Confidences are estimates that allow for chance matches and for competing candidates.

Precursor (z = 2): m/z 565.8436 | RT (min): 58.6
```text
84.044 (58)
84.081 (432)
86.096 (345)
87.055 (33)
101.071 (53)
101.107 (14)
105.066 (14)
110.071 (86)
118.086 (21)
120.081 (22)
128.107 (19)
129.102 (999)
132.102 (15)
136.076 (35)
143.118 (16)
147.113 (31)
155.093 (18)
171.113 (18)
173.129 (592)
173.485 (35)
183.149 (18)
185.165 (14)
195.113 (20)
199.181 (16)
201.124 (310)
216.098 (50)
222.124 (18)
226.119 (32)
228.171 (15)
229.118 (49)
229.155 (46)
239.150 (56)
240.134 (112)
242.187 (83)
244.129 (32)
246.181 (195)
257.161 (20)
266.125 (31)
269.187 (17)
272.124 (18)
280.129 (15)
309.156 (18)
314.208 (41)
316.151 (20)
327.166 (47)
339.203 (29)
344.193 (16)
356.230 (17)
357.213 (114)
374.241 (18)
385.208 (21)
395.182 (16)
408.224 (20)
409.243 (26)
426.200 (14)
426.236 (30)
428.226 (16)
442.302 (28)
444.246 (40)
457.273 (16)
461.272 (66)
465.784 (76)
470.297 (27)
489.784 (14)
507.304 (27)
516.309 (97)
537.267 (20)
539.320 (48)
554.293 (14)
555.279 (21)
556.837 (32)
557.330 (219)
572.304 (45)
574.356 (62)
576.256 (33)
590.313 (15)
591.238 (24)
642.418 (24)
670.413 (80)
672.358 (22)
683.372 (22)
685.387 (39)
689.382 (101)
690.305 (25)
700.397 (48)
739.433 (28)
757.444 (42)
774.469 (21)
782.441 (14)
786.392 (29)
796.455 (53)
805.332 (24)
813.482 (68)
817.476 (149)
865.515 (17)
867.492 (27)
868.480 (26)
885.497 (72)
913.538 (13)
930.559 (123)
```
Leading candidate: SLLKDISQKV
How sure: very high, 99%
Runners-up: none
Modifications: none
Theoretical neutral mass: 1129.6707 Da
Intensity explained: 60%
Bonds covered: 8 of 9
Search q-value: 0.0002
Stretches of unproven order: S1-L2
Fragment assignments: 84.044 Q-NH3 immonium, 84.081 K-NH3 immonium, 86.096 L/I immonium, 101.071 Q immonium, 101.107 K immonium, 118.086 y1, 173.129 a2, 201.124 b2, 216.098 int(SQ), 228.171 y2-H2O, 229.118 int(DI), 229.155 y2-NH3, 242.187 int(LK), 244.129 int(KD), 246.181 y2, 257.161 int(QK), 314.208 b3, 316.151 int(DIS), 344.193 int(SQK), 356.230 y3-H2O, 357.213 y3-NH3, 374.241 y3, 409.243 y7^2, 442.302 b4, 444.246 y4-NH3, 457.273 y8-NH3^2, 461.272 y4, 465.784 y8^2, 470.297 int(LLKD), 507.304 b9^2, 539.320 b5-H2O, 556.837 precursor-H2O^2, 557.330 b5, 574.356 y5, 642.418 a6, 670.413 b6, 672.358 y6-NH3, 689.382 y6, 739.433 b7-H2O, 757.444 b7, 817.476 y7, 867.492 b8-H2O, 868.480 b8-NH3, 885.497 b8, 913.538 y8-NH3, 930.559 y8

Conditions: The sample is from Homo sapiens. Conditions of this sample: run type: fraction series; strain: SK-N-MC expressing HLA-A*02:01; material: cells; health: Ewing sarcoma; treatment: interferon gamma; dose: 100 IU/mL; time: 24 h; extract: HLA class I peptides (bb7.2 immunoprecipitation); fraction: 3. Enzyme: none (no digestion step). Instrument and fragmentation method: Orbitrap Fusion, HCD.